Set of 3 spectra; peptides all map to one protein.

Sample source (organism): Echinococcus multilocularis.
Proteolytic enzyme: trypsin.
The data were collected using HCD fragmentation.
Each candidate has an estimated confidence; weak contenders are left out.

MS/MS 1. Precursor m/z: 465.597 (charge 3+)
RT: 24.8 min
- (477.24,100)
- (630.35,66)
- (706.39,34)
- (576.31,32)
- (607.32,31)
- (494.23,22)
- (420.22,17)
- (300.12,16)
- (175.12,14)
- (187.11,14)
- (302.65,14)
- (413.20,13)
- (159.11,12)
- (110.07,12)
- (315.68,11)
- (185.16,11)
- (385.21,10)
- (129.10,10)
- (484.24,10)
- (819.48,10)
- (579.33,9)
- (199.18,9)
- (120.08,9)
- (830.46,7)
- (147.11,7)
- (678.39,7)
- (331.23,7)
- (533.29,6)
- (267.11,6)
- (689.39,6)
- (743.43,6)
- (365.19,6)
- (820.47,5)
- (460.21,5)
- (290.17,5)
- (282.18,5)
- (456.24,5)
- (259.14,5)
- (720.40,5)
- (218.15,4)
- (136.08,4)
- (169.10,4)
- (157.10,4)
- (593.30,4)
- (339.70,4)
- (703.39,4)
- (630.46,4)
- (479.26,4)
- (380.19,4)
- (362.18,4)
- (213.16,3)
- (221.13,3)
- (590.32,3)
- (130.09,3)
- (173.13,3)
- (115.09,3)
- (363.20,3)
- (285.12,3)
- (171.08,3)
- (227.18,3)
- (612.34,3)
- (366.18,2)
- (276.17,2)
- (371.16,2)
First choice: GAVHEIVLVGGSTR
How sure: near certain
Runners-up: none
Peak labels:
110.07 → imm(H)
129.10 → internal-VG-CO
157.10 → internal-VG
175.12 → y(1)
185.16 → internal-IV-CO
213.16 → internal-IV
259.14 → y(2)-NH3
267.11 → internal-HE
276.17 → y(2)
362.18 → internal-HEI-H2O
363.20 → y(3)
365.19 → b(4)
366.18 → internal-VHE
380.19 → internal-HEI
420.22 → y(4)
460.21 → y(5)-NH3
477.24 → y(5)
479.26 → internal-VHEI
494.23 → b(5)
576.31 → y(6)
607.32 → b(6)
678.39 → a(7)
689.39 → y(7)
706.39 → b(7)
819.48 → b(8)

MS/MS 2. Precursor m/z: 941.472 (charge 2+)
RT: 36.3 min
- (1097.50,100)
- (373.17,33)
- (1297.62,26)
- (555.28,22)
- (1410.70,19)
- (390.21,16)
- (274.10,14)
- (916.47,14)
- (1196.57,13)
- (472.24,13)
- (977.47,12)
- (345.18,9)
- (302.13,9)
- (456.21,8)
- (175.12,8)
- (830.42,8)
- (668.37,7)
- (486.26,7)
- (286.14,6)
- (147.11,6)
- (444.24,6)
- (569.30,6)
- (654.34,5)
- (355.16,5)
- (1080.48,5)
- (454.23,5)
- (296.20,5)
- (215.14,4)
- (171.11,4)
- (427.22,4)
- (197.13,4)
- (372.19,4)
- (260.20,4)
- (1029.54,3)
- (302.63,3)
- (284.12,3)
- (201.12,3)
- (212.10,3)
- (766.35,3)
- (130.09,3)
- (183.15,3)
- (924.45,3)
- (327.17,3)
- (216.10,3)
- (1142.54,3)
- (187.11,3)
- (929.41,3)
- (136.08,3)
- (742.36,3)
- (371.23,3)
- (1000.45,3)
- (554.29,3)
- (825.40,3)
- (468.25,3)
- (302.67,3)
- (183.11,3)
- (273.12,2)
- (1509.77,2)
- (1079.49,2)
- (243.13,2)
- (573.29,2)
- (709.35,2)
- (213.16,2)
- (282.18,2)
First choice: VSDAVITVPAYFNDSQR
How sure: near certain
Runners-up: none
Peak labels:
136.08 → imm(Y)
171.11 → internal-AV
175.12 → y(1)
183.11 → internal-TV-H2O
187.11 → b(2)
197.13 → internal-VP
201.12 → internal-TV
213.16 → internal-VI
215.14 → internal-IT
216.10 → internal-SQ
274.10 → internal-SDA
284.12 → b(3)-H2O
286.14 → internal-DAV
302.13 → b(3)
345.18 → a(4)
355.16 → b(4)-H2O
373.17 → b(4)
390.21 → y(3)
444.24 → a(5)
454.23 → b(5)-H2O
472.24 → b(5)
668.37 → b(7)-H2O
766.35 → y(6)
929.41 → y(7)
1000.45 → y(8)
1079.49 → y(9)-H2O
1080.48 → y(9)-NH3
1097.50 → y(9)
1196.57 → y(10)
1297.62 → y(11)
1410.70 → y(12)
1509.77 → y(13)

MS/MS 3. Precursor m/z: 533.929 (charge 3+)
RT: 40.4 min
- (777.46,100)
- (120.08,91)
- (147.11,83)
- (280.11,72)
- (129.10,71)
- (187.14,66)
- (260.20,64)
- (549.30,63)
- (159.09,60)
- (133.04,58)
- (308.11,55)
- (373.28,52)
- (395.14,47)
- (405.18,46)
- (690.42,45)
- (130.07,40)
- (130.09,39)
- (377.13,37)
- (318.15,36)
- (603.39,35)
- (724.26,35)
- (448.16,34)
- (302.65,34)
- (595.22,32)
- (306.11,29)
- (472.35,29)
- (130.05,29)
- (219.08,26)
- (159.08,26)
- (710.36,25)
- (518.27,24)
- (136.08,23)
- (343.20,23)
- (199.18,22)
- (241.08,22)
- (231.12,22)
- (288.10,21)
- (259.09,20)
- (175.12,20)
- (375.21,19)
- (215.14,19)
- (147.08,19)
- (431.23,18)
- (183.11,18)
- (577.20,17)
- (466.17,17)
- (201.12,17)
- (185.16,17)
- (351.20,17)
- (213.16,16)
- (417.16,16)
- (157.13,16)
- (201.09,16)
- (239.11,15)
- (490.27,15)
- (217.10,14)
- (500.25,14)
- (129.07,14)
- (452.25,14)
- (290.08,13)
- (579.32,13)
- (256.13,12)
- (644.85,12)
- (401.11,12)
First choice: C[+57.0215]FSAEEVSSMVLLK
How sure: near certain
Runners-up: none
Peak labels:
120.08 → imm(F)
129.10 → y(1)-H2O
130.09 → y(1)-NH3
133.04 → a(1)
147.11 → y(1)
159.08 → internal-SA
185.16 → internal-VL-CO
187.14 → y(3)++
201.09 → internal-AE
213.16 → internal-VL
219.08 → internal-SM
231.12 → internal-MV
241.08 → internal-EE-H2O
259.09 → internal-EE
260.20 → y(2)
280.11 → a(2)
306.11 → internal-SSM
308.11 → b(2)
318.15 → internal-SMV
373.28 → y(3)
377.13 → b(3)-H2O
395.14 → b(3)
405.18 → internal-VSSM
417.16 → internal-SAEE
431.23 → internal-SMVL
448.16 → b(4)-H2O
466.17 → b(4)
472.35 → y(4)
577.20 → b(5)-H2O
595.22 → b(5)
603.39 → y(5)
690.42 → y(6)
724.26 → b(6)
777.46 → y(7)
Likely interfering peptide: TIQFVDWC[+57.0215]PTGFK [z=3] - b(2) 215.14, b(3) 343.20, y(3) 351.20, y(4) 452.25, b(4) 490.27, y(5) 549.30

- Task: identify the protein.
  Heat shock 70 kDa protein 4 (EmuJ_001085100, A0A068YLP5).

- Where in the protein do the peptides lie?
  CFSAEEVSSMVLLK (113-126), VSDAVITVPAYFNDSQR (139-155), GAVHEIVLVGGSTR (330-343).

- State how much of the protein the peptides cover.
  Together they cover 45 out of 659 residues (7%).